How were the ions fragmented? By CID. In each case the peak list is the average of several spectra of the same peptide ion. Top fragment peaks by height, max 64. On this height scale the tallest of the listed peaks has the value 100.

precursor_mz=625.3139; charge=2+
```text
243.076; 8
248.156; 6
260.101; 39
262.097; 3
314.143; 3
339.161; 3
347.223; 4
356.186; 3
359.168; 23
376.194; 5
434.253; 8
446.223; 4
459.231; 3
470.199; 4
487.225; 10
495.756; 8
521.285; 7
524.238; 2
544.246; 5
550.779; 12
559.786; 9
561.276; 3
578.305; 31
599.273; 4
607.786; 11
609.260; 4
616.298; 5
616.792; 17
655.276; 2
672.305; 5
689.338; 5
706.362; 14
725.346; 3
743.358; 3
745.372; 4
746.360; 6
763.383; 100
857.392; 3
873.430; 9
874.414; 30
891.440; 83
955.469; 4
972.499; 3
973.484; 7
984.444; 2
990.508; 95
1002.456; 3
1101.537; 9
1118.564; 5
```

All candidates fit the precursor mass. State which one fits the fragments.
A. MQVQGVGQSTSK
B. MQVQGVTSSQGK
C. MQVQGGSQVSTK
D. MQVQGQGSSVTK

Answer: D (MQVQGQGSSVTK). Matched b and y ion counts: 12 for A, 12 for B, 15 for C and 19 for D.

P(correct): 99%
Peaks accounted for:
243.08,b2-17
248.16,y2
260.10,b2
314.14,internal QGQ
347.22,y3
356.19,internal QVQ
359.17,b3
434.25,y4
446.22,y9^2+
459.23,a4
470.20,b4-17
487.23,b4
495.76,y10^2+
521.29,y5
544.25,b5
550.78,y11-18^2+
559.79,y11^2+
561.28,y6-17
578.31,y6
616.30,prec-18^2+
616.79,prec-17^2+
655.28,b6-17
672.31,b6
689.34,y7-17
706.36,y7
745.37,y8-18
746.36,y8-17
763.38,y8
873.43,y9-18
874.41,y9-17
891.44,y9
972.50,y10-18
973.48,y10-17
984.44,b10-18
990.51,y10
1002.46,b10
1101.54,y11-17
1118.56,y11